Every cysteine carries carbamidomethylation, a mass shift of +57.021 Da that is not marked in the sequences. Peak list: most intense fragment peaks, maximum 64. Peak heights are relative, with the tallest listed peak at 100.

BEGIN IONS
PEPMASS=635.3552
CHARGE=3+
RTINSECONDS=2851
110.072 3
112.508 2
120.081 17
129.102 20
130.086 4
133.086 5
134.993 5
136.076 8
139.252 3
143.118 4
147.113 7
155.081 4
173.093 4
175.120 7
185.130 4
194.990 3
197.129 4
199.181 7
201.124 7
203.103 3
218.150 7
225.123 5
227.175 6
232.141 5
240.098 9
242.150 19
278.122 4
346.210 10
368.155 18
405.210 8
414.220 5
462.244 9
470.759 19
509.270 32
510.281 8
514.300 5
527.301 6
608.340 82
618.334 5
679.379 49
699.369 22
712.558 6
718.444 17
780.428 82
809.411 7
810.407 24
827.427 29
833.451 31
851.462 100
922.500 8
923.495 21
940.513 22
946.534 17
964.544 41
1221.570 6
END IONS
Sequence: QLKEAEQILATAVYQAK (confident, 99%)
PTMs: none | Molecular formula: C85H142N22O27 | Calculated mass: 1903.0415 Da | Precursor mass error: +1.2 ppm | Matched intensity: 82% | Protein's organism: Homo sapiens | Order not fixed by the main ion series: Q1-L2, K3-E6
Peaks accounted for: 851.462 is y8; 608.340 is y5; 780.428 is y7; 679.379 is y6; 964.544 is y9; 509.270 is y4; 833.451 is y8-H2O; 827.427 is b7; 810.407 is b7-NH3; 699.369 is b6; 940.513 is b8; 129.102 is y1-H2O; 470.759 is b8++; 242.150 is b2; 946.534 is y9-H2O; 346.210 is y3; 462.244 is b8-NH3++; 136.076 is imm Y; 922.500 is b8-H2O; 405.210 is b7-H2O++; 218.150 is y2; 199.181 is internal-IL-CO; 201.124 is y2-NH3; 809.411 is b7-H2O; 147.113 is y1; 227.175 is internal-IL; 527.301 is b9++; 225.123 is b2-NH3; 414.220 is b7++; 155.081 is internal-AT-H2O; 185.130 is internal-LA; 173.093 is internal-AT; 130.086 is y1-NH3

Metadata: The material is from Homo sapiens. The peptides come from proteins digested with trypsin. The fragments were produced by HCD.